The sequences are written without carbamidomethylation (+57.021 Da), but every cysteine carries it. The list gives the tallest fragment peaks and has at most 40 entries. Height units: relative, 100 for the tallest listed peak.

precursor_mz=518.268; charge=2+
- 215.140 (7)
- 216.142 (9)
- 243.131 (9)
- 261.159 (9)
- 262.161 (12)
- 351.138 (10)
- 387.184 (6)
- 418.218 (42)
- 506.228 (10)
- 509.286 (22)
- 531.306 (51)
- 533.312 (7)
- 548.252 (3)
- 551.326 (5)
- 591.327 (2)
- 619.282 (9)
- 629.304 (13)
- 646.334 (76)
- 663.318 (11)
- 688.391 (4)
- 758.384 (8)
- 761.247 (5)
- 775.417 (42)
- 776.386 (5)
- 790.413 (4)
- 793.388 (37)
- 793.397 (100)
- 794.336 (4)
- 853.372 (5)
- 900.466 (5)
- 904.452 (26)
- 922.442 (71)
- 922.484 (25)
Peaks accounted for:
- 418.218: y3
- 531.306: y4
- 646.334: y5
- 793.397: y6
- 922.442: y7
- 243.131: b2
- 629.304: y5-NH3
- 776.386: y6-NH3
- 215.140: a2
Call: LEFDLGWR - near certain
Modified residues: none
Theoretical neutral mass: 1034.5185 Da
Matched intensity: 57%
Observed mass: 1034.521 Da

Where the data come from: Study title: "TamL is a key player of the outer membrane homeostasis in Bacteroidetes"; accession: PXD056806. Material from Flavobacterium johnsoniae was analysed. The sample: medium: CYE medium. Proteins were digested with trypsin. The instrument in this experiment was timsTOF Pro.